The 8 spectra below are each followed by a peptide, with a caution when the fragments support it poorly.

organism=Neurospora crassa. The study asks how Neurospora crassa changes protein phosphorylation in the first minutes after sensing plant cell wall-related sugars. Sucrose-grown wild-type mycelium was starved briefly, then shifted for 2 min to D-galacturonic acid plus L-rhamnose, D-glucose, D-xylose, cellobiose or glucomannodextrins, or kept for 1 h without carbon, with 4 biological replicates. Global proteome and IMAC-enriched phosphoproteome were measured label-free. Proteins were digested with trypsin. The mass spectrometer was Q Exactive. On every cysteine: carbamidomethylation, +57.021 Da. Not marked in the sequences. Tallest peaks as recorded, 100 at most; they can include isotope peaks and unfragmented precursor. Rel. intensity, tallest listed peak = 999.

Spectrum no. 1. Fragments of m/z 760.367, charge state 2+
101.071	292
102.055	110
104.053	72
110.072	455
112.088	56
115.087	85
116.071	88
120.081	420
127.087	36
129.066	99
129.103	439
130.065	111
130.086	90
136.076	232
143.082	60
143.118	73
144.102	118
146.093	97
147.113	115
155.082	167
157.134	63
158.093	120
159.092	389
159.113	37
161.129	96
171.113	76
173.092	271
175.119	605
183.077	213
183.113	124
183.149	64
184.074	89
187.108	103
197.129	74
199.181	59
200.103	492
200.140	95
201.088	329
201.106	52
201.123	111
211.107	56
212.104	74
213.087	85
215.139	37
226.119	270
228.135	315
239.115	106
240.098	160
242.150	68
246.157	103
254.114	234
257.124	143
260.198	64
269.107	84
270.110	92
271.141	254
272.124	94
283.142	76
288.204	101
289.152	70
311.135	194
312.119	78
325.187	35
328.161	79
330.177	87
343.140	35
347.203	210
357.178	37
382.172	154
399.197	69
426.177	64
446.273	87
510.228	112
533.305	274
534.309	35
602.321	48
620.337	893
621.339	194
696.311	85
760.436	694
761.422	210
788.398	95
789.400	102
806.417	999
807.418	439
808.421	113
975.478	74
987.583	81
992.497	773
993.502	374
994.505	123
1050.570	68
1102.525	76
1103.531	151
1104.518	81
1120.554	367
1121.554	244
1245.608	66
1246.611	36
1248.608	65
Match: EAAQQWWSSVTAR - 99%
Molecular formula: C67H98N20O21; Bonds covered: 11 of 12; Protein match: Alpha/beta hydrolase (NCU06332, Q7SA99)
What each peak is:
101.071 → imm Q
102.055 → a1
112.088 → imm R-17
115.087 → internal AA-28
143.082 → internal AA
158.093 → y1-17
159.092 → imm W
159.113 → internal SV-28
173.092 → a2
175.119 → y1
183.077 → b2-18
183.113 → internal VT-18
187.108 → internal SV
200.103 → internal AQ
201.088 → b2
201.106 → internal AQ 13C
201.123 → internal VT
246.157 → y2
254.114 → b3-18
257.124 → internal QQ
271.141 → internal AAQ
272.124 → b3
328.161 → internal AQQ
330.177 → y3-17
347.203 → y3
382.172 → b4-18
399.197 → internal AAQQ
446.273 → y4
510.228 → b5-18
533.305 → y5
534.309 → y5 13C
602.321 → y6-18
620.337 → y6
621.339 → y6 13C
696.311 → b6-18
806.417 → y7
807.418 → y7 13C
808.421 → y7 13C2
975.478 → y8-17
992.497 → y8
993.502 → y8 13C
994.505 → y8 13C2
1103.531 → y9-17
1120.554 → y9
1121.554 → y9 13C
1248.608 → y10

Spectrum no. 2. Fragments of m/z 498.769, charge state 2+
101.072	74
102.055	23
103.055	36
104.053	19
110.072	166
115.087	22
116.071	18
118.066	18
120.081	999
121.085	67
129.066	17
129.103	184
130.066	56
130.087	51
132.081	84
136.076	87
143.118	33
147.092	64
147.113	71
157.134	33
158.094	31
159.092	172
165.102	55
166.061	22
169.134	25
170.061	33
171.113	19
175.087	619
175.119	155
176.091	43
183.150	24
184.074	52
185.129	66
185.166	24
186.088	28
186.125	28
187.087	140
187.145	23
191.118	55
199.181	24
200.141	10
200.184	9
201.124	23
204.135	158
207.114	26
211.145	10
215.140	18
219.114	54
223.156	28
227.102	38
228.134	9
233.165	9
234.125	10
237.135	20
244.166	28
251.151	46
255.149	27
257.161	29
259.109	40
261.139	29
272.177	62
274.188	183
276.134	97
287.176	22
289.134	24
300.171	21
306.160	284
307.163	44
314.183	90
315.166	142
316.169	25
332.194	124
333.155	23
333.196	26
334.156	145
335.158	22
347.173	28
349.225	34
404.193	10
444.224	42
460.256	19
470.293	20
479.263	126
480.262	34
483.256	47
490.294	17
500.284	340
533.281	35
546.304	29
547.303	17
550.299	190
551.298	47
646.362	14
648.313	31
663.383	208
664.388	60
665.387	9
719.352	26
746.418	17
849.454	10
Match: FWIAFQGK - 99%
Molecular formula: C51H69N11O10; Bonds covered: 6 of 7; Protein match: E3 ubiquitin-protein ligase listerin (rkr-1, Q7S834)
What each peak is:
101.072 → imm Q
120.081 → imm F
121.085 → imm F 13C
129.103 → y1-18
130.087 → y1-17
147.113 → y1
157.134 → internal IA-28
158.094 → internal QG-28
159.092 → imm W
185.129 → internal IA
186.088 → internal QG
186.125 → y2-18
191.118 → internal AF-28
204.135 → y2
219.114 → internal AF
272.177 → internal WI-28
276.134 → internal FQ
300.171 → internal WI
306.160 → a2
307.163 → a2 13C
314.183 → y3-18
315.166 → y3-17
316.169 → y3-17 13C
332.194 → y3
333.155 → internal FQG
333.196 → y3 13C
334.156 → b2
335.158 → b2 13C
347.173 → internal AFQ
404.193 → internal AFQG
460.256 → internal IAFQ
479.263 → y4
480.262 → y4 13C
550.299 → y5
551.298 → y5 13C
646.362 → y6-17
663.383 → y6
664.388 → y6 13C
665.387 → y6 13C2

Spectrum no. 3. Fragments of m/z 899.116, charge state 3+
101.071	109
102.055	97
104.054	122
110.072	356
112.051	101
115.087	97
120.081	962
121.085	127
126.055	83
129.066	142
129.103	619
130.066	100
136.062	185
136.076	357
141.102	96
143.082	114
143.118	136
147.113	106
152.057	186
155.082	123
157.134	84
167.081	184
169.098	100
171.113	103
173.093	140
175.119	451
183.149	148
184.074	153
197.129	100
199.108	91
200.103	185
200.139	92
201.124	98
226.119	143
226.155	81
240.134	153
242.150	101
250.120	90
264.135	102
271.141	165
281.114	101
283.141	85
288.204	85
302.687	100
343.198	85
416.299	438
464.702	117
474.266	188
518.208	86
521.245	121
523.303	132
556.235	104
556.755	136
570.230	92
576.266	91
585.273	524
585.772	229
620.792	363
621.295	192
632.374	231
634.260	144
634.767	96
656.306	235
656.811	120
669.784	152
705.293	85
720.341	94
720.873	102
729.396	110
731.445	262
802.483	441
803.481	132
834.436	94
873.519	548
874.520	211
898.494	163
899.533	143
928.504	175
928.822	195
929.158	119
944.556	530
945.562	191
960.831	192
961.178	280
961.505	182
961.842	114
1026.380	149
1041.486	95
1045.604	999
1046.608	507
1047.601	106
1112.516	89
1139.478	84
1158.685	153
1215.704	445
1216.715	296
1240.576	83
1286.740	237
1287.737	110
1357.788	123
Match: SMS[+79.9663]PSRGGDALAGAAAGITAAAVTDKLR - 70% or S[+79.9663]MSPSRGGDALAGAAAGITAAAVTDKLR - 15% or SMSPS[+79.9663]RGGDALAGAAAGITAAAVTDKLR - 10%
Protein match: Dim2-associated protein 1 (dap-1, V5IMT0)
What each peak is for the first candidate:
101.071 → internal AG-28
104.054 → imm M
115.087 → internal AA-28
129.066 → internal AG
143.082 → internal AA
143.118 → internal GI-28
155.082 → internal TA-18
171.113 → internal GI
173.093 → internal TA
175.119 → y1
200.103 → internal AGA
200.139 → y3-17(2+)
201.124 → internal VT
242.150 → internal LAG
271.141 → internal AGAA
288.204 → y2
343.198 → internal AGIT
416.299 → y3
464.702 → b10-98(2+)
521.245 → b11-98(2+)
523.303 → y10(2+)
556.755 → b12-98(2+)
570.230 → b11(2+)
585.273 → b13-98(2+)
585.772 → b13-98(2+) 13C
620.792 → b14-98(2+)
621.295 → b14-98(2+) 13C
632.374 → y5
634.260 → b13(2+)
634.767 → b13(2+) 13C
656.306 → b15-98(2+)
656.811 → b15-98(2+) 13C
669.784 → b14(2+)
705.293 → b15(2+)
720.341 → b17-98(2+)
731.445 → y6
802.483 → y7
803.481 → y7 13C
873.519 → y8
874.520 → y8 13C
928.504 → y20(2+)
944.556 → y9
945.562 → y9 13C
1026.380 → b10
1041.486 → b11-98
1045.604 → y10
1046.608 → y10 13C
1112.516 → b12-98
1139.478 → b11
1158.685 → y11
1215.704 → y12
1216.715 → y12 13C
1240.576 → b14-98
1286.740 → y13
1287.737 → y13 13C
1357.788 → y14

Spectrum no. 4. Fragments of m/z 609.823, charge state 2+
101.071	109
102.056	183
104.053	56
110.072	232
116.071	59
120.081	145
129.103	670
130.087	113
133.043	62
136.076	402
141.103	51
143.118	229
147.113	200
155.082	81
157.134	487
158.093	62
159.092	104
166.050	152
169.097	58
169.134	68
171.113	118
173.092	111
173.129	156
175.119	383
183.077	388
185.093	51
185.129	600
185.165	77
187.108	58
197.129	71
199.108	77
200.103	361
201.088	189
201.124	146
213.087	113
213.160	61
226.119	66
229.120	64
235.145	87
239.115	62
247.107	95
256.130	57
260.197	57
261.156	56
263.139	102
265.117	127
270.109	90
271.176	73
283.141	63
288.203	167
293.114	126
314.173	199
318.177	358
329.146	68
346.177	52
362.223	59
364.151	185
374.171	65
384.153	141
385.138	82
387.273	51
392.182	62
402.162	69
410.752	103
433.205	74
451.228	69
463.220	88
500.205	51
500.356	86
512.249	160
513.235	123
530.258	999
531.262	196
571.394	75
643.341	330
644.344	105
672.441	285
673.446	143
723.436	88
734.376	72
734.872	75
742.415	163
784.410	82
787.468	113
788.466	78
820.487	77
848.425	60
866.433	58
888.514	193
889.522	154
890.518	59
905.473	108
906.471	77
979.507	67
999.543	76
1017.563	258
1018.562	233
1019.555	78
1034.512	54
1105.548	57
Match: IAEYVLPDGNK - 99%
Molecular formula: C55H87N13O18; Bonds covered: 10 of 10; Protein match: Actin-like protein (ro-4, P38673)
What each peak is:
102.056 → imm E
129.103 → y1-18
130.087 → y1-17
136.076 → imm Y
147.113 → y1
157.134 → a2
185.129 → b2
261.156 → y2
270.109 → internal PDG
314.173 → b3
318.177 → y3
364.151 → internal AEY
374.171 → internal EYV-18
384.153 → internal PDGN
392.182 → internal EYV
433.205 → y4
463.220 → internal AEYV
512.249 → y5-18
513.235 → y5-17
530.258 → y5
531.262 → y5 13C
643.341 → y6
644.344 → y6 13C
742.415 → y7
905.473 → y8
906.471 → y8 13C
1034.512 → y9
1105.548 → y10

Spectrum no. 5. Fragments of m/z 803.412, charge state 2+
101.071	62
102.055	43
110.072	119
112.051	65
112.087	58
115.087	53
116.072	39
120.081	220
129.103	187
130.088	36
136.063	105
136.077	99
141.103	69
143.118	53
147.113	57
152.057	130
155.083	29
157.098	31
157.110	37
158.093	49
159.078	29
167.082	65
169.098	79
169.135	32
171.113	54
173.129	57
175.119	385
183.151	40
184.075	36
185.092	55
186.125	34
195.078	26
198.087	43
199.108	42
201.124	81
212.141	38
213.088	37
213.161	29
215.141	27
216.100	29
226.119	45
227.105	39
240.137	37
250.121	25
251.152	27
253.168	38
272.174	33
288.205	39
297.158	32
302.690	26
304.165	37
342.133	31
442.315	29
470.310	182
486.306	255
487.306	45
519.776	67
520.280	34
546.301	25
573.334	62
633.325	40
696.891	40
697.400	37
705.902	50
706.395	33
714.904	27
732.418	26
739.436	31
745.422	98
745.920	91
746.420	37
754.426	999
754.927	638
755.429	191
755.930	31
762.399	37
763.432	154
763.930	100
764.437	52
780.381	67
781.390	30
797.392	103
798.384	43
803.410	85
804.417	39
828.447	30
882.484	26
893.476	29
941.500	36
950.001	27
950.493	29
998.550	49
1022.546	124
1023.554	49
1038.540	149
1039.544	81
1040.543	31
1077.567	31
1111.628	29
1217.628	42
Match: LSLRPPSMAS[+79.9663]PTIR - 85% or LSLRPPS[+79.9663]MASPTIR - 15%
Molecular formula: C66H117N20O22PS; Bonds covered: 6 of 13; Protein match: Chromatin-remodeling ATPase INO80 (crf2-1, Q872I5)
What each peak is for the first candidate:
112.087 → imm R-17
157.110 → y1-18
158.093 → y1-17
173.129 → a2
175.119 → y1
201.124 → b2
288.205 → y2
442.315 → a4
470.310 → b4
486.306 → y4
487.306 → y4 13C
519.776 → y10-98(2+)
520.280 → y10-98(2+) 13C
754.426 → parent-98(2+)
754.927 → parent-98(2+) 13C
755.429 → parent-98(2+) 13C2
755.930 → parent-98(2+) 13C3
803.410 → parent(2+)
882.484 → b8
941.500 → y9-98
1022.546 → b10-98
1023.554 → b10-98 13C
1038.540 → y10-98
1039.544 → y10-98 13C
1040.543 → y10-98 13C2

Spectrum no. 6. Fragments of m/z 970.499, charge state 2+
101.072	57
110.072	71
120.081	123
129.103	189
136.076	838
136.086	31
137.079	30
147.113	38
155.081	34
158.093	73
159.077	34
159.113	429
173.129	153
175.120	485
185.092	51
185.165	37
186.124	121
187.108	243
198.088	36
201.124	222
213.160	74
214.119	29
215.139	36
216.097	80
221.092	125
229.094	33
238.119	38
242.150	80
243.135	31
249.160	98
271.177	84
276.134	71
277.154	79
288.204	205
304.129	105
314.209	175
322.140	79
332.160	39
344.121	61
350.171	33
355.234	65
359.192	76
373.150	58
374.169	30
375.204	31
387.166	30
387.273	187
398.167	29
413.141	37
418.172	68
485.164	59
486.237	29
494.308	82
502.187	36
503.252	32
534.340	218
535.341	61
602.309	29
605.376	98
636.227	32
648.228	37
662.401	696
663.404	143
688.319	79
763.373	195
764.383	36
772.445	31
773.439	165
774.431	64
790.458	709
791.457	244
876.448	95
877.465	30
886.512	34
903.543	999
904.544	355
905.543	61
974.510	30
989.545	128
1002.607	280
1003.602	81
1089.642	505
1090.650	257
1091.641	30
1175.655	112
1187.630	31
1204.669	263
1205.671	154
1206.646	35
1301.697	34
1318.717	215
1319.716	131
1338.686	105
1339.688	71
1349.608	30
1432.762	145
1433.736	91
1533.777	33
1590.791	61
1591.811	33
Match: TTGKDVYSVILPTFNER - 90%
Molecular formula: C87H138N22O28; Bonds covered: 7 of 16; Protein match: Dolichol-phosphate mannosyltransferase subunit 1 (dpm, Q7S920)
What each peak is:
120.081 → imm F
136.076 → imm Y
137.079 → imm Y 13C
158.093 → y1-17
175.120 → y1
185.092 → b2-18
503.252 → b5
602.309 → b6
763.373 → y6
764.383 → y6 13C
876.448 → y7
989.545 → y8
1175.655 → y10
1338.686 → y11
1339.688 → y11 13C

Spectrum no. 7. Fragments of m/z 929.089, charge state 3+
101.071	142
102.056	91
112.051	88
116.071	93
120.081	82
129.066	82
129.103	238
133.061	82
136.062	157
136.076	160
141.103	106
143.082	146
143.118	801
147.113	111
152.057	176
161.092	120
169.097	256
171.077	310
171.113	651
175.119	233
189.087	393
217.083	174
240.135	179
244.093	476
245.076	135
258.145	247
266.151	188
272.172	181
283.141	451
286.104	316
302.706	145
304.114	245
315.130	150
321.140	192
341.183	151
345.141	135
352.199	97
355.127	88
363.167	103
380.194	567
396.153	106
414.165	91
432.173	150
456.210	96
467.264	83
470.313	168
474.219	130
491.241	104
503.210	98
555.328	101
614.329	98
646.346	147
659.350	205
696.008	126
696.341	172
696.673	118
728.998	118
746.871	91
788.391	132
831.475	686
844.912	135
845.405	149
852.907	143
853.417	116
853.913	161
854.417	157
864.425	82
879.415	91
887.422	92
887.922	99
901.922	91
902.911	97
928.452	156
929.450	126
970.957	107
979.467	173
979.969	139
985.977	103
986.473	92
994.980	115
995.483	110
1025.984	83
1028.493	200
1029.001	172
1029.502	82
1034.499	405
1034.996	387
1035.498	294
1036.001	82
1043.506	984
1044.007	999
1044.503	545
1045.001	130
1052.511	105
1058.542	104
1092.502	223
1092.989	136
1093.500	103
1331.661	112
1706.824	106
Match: AVSTDQPPANPMFATSNSS[+79.9663]RPTTAEK - 30% or AVSTDQPPANPMFATS[+79.9663]NSSRPTTAEK - 25% or AVSTDQPPANPMFATSNS[+79.9663]SRPTTAEK - 20% or none of these - 25%
What each peak is for the first candidate:
101.071 → imm Q
102.056 → imm E
120.081 → imm F
129.103 → y1-18
143.118 → a2
147.113 → y1
171.113 → b2
240.135 → b3-18
258.145 → b3
266.151 → internal PPA
283.141 → internal PAN
286.104 → internal STD-18
304.114 → internal STD
341.183 → b4-18
345.141 → internal TDQ
380.194 → internal PPAN
432.173 → internal STDQ
456.210 → b5-18
474.219 → b5
646.346 → y6
853.913 → y16-98(2+)
854.417 → y16-98(2+) 13C
902.911 → y16(2+)
994.980 → y19-98(2+)
995.483 → y19-98(2+) 13C
1043.506 → y20-98(2+)
1044.007 → y20-98(2+) 13C
1044.503 → y20-98(2+) 13C2
1045.001 → y20-98(2+) 13C3
1092.502 → y20(2+)
1331.661 → y13-98
1706.824 → y16-98

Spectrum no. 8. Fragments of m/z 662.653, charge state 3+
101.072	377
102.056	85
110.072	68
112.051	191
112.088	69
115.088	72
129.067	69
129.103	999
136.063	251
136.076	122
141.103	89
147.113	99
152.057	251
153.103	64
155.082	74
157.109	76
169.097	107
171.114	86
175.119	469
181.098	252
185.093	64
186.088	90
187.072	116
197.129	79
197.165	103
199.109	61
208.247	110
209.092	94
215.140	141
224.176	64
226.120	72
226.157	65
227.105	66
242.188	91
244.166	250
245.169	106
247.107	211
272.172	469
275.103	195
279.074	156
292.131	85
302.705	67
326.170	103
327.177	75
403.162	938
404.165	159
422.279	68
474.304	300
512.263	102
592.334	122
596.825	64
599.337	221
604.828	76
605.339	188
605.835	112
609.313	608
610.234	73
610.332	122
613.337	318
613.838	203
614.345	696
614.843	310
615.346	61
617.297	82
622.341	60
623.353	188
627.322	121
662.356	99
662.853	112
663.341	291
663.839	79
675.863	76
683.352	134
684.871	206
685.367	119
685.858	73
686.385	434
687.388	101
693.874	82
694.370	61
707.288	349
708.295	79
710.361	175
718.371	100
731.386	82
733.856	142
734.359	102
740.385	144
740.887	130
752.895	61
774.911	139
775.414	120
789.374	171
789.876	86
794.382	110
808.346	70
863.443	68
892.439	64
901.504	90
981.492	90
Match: KIPT[+79.9663]PASSRTT[+79.9663]PDVSIR - 55% or KIPT[+79.9663]PASS[+79.9663]RTTPDVSIR - 15% or KIPT[+79.9663]PASSRT[+79.9663]TPDVSIR - 10% or KIPT[+79.9663]PAS[+79.9663]SRTTPDVSIR - 10%
Protein match: Serine/threonine protein kinase (stk-46, V5IPB8)
What each peak is for the first candidate:
112.088 → imm R-17
157.109 → y1-18
175.119 → y1
224.176 → b2-18
242.188 → b2
422.279 → b4-98
474.304 → y4
684.871 → y13-98(2+)
685.367 → y13-98(2+) 13C
686.385 → y6
687.388 → y6 13C
733.856 → y13(2+)
734.359 → y13(2+) 13C